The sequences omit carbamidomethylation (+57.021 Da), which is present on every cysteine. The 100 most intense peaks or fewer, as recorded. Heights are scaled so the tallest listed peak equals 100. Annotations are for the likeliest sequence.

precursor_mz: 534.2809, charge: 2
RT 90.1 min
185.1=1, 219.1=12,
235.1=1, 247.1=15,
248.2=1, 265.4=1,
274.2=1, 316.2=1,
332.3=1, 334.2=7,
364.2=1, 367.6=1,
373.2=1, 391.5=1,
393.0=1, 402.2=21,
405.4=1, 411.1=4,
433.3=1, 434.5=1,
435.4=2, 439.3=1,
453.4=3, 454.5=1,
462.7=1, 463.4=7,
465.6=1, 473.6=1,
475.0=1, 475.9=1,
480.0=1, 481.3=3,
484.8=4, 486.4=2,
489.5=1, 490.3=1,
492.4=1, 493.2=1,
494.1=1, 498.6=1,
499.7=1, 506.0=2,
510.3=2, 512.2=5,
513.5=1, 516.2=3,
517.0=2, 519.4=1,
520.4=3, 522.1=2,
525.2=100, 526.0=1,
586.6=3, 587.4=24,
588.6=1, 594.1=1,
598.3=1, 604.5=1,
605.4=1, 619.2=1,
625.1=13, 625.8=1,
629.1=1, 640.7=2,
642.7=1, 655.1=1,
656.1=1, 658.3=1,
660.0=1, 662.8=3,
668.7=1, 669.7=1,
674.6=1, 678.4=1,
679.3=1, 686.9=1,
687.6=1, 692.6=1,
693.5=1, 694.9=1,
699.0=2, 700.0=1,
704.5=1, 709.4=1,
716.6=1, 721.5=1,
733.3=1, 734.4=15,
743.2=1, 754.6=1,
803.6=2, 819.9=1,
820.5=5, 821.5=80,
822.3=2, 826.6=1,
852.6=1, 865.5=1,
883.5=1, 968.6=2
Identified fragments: 525.2 -> p-H2O^2 | 821.5 -> y7 | 587.4 -> y5 | 402.2 -> y7-H2O^2 | 734.4 -> y6 | 247.1 -> b2 | 219.1 -> a2 | 463.4 -> b4-H2O | 334.2 -> b3 | 512.2 -> y4-H2O | 484.8 -> y8^2 | 520.4 -> b5-H2O | 481.3 -> b4 | 803.6 -> y7-H2O | 822.3 -> y7 isotope
Likeliest peptide: VFSFGPTFR(+10.01) (prob. 99%)
PTMs: a heavy SILAC label on R9
Formula: C46[13C]6H72N8[15N]4O12
Intensity explained: 74%
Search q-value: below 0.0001
Protein match: Asparagine--tRNA ligase (asnS, A6QH05)
Organism: Staphylococcus aureus
Precursor neutral mass: 1066.547 Da
Order taken from the database: G5-R9

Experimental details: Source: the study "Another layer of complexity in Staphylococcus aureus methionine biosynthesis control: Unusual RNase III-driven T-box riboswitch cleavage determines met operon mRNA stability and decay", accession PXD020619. The analysed material came from Staphylococcus aureus subsp. aureus str. Newman. Peptides were produced with trypsin as the protease. Fragmentation = CID. Fragments were measured at unit resolution, so match them within 0.5 m/z.